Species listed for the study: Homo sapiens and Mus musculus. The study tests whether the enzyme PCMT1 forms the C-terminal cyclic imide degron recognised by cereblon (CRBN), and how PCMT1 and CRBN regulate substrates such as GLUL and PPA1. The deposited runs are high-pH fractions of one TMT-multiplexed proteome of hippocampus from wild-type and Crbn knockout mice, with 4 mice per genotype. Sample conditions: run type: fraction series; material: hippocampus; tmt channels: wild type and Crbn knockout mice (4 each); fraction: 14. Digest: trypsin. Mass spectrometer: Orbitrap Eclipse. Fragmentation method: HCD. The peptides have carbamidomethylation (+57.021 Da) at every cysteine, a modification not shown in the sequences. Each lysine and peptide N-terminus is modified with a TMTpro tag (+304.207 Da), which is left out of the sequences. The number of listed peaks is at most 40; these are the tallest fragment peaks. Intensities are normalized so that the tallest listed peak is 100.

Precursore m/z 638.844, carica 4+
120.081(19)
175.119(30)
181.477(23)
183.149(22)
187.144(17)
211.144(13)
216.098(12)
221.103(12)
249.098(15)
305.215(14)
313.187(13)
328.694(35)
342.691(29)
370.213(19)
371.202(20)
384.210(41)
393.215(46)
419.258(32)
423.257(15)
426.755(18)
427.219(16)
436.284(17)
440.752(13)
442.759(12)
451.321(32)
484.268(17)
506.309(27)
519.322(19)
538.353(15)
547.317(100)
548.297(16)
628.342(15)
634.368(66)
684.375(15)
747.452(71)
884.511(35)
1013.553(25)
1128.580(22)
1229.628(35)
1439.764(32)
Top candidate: NQHTLSQPLTDEHLQALFR [0.99]
PTMs: only the fixed ones
Chemical formula: C106[13C]7H179N31[15N]2O34
Measured neutral mass: 2551.347 Da
Order not fixed by the main ion series: L5-Q7, P8-L9, A16-F18
Ion assignments: 175.12 is y1; 506.31 is y4; 634.37 is y5; 747.45 is y6; 884.51 is y7; 442.76 is y7 2+; 1013.55 is y8; 1128.58 is y9; 1229.63 is y10; 1439.76 is y12; 419.26 is b1; 547.32 is b2; 684.38 is b3; 342.69 is b3 2+; 393.22 is b4 2+; 384.21 is b4-H2O 2+; 440.75 is b5-H2O 2+; 484.27 is b6-H2O 2+; 548.30 is b7-H2O 2+; 519.32 is a2; 183.15 is PL-CO internal; 211.14 is PL internal; 216.10 is SQ internal; 313.19 is LQA internal; 427.22 is PLTD internal; 120.08 is immonium F; 305.22 is cleaved tag